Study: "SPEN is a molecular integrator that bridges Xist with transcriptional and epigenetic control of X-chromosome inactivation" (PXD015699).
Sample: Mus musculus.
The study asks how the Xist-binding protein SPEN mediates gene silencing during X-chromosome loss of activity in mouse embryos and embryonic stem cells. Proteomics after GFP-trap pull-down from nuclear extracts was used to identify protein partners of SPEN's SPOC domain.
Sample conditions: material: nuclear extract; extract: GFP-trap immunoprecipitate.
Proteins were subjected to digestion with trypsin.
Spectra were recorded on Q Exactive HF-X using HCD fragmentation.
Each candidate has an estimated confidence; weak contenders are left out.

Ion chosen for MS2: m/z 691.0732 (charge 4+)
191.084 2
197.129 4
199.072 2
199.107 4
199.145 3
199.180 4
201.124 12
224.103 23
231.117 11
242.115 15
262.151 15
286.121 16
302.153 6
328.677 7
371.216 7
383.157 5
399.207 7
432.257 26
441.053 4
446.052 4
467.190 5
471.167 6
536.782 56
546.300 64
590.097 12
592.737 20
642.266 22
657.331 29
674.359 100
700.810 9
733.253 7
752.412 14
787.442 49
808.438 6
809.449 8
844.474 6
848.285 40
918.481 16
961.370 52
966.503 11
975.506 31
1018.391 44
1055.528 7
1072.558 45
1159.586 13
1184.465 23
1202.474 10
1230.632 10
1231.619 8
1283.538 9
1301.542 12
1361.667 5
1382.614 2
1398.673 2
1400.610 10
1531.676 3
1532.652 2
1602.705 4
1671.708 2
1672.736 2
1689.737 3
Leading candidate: SMDHFDDIGPSVVMASPGMIQNGLSR (99%)
Mods: none | Chemical formula: C116H185N33O39S3 | Backbone bonds with an ion: 18 of 25 | From protein: Cleavage and polyadenylation specificity factor subunit 3 (Cpsf3, Q9QXK7) | Organism: Mus musculus | Observed mass: 2760.264 Da
Ions assigned:
m/z 262.151: y2
m/z 432.257: y4
m/z 546.300: y5
m/z 674.359: y6
m/z 787.442: y7
m/z 918.481: y8
m/z 975.506: y9
m/z 1072.558: y10
m/z 536.782: y10(2+)
m/z 1159.586: y11
m/z 1230.632: y12
m/z 1361.667: y13
m/z 471.167: b4
m/z 733.253: b6
m/z 848.285: b7
m/z 961.370: b8
m/z 1018.391: b9
m/z 1202.474: b11
m/z 1301.542: b12
m/z 1400.610: b13
m/z 700.810: b13(2+)
m/z 1531.676: b14
m/z 1602.705: b15
m/z 1689.737: b16
m/z 657.331: y6-NH3
m/z 328.677: y6-H2O(2+)
m/z 1055.528: y10-NH3
m/z 1184.465: b11-H2O
m/z 592.737: b11-H2O(2+)
m/z 1283.538: b12-H2O
m/z 642.266: b12-H2O(2+)
m/z 1382.614: b13-H2O
m/z 1671.708: b16-H2O
m/z 191.084: a2
m/z 199.145: int VV
m/z 201.124: int LS
m/z 224.103: int GPS-H2O
m/z 231.117: int VM
m/z 242.115: int GPS
m/z 286.121: int PGM
m/z 302.153: int VMA
m/z 399.207: int PGMI